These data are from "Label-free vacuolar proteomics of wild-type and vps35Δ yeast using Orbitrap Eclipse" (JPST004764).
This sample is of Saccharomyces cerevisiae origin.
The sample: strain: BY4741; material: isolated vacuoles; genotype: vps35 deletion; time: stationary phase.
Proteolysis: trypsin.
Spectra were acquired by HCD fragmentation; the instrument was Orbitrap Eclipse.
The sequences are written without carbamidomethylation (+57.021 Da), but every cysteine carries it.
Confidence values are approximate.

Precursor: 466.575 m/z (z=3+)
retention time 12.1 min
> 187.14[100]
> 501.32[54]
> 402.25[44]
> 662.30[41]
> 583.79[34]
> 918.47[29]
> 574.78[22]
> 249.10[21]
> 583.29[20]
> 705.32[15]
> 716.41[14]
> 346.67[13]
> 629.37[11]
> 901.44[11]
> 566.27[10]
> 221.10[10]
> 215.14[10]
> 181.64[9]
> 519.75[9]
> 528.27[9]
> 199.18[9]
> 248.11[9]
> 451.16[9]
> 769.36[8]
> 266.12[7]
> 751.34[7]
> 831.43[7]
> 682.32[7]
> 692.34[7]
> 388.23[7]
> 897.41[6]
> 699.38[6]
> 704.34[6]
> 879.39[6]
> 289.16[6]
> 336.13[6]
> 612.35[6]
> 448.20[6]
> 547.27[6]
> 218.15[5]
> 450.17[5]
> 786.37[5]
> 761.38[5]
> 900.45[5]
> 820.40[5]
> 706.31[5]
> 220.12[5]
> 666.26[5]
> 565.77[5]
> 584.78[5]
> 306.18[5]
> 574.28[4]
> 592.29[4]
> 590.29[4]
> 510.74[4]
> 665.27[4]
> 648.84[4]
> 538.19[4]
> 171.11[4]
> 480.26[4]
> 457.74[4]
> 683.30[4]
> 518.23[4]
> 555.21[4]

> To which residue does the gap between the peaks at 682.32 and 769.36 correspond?
Difference 87.04, in line with serine (S) (residue mass 87.03).

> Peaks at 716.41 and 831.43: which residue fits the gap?
The residue mass of aspartate (D) is 115.03, which matches the gap of 115.02.

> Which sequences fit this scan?
TIQHSDSQVNRL [near certain]

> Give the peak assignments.
187.14 = a2, 215.14 = b2, 266.12 = int(QH), 402.25 = y3, 480.26 = b4, 501.32 = y4, 519.75 = y9-NH3²⁺, 528.27 = y9²⁺, 583.29 = y10-H2O²⁺, 583.79 = y10-NH3²⁺, 592.29 = y10²⁺, 612.35 = y5-NH3, 629.37 = y5, 648.84 = y11²⁺, 682.32 = b6, 699.38 = y6-NH3, 716.41 = y6, 751.34 = b7-H2O, 769.36 = b7, 831.43 = y7, 897.41 = b8, 900.45 = y8-H2O, 901.44 = y8-NH3, 918.47 = y8

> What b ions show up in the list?
b2, b4, b6, b7 and b8.

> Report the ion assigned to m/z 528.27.
For m/z 528.27, the assignment is y9²⁺: the last 9 residues (HSDSQVNRL), charge 2+.

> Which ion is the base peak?
The ion a2 accounts for m/z 187.14: the first 2 residues (TI), charge 1+, minus CO.